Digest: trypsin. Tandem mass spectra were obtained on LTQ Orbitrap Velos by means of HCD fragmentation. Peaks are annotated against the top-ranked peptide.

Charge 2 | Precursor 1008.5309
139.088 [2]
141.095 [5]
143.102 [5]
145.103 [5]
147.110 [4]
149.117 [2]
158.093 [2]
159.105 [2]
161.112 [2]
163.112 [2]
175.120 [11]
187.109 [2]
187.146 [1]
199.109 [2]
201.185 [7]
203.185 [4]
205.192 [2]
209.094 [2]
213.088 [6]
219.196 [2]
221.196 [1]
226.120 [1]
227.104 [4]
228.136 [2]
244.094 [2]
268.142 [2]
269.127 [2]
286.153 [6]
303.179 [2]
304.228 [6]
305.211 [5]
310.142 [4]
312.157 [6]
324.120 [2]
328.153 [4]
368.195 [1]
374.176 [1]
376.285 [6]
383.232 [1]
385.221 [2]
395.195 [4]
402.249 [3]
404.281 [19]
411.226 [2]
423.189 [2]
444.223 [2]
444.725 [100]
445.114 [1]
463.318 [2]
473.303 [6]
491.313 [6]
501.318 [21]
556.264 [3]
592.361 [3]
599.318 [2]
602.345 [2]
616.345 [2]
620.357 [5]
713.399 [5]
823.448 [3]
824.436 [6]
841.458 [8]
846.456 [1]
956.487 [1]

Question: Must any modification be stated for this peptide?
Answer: Yes, modified as follows: an iTRAQ 8-plex tag on the N-terminus.

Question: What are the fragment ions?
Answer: 175.120 y1, 303.179 y2, 402.249 y3, 501.318 y4, 616.345 y5, 713.399 y6, 841.458 y7, 956.487 y8, 404.281 b1, 491.313 b2, 620.357 b3, 846.456 b5, 158.093 y1-NH3, 286.153 y2-NH3, 385.221 y3-NH3, 599.318 y5-NH3, 823.448 y7-H2O, 824.436 y7-NH3, 473.303 b2-H2O, 602.345 b3-H2O, 376.285 a1, 463.318 a2, 592.361 a3, 310.142 internal PET-H2O, 312.157 internal PDV, 328.153 internal PET, 411.226 internal PDVV, 556.264 internal PETID, 305.211 cleaved tag

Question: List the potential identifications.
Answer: {"[+304.2054]-VSEPETIDQPDVVQR": 0.99}

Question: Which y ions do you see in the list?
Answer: y1, y2, y3, y4, y5, y6, y7 and y8.

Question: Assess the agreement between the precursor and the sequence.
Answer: The calculated value is m/z 1008.5312, and the resulting error is -0.3 ppm.

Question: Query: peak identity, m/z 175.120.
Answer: m/z 175.120 is identified as y1, representing the last residue (R), charge 1+.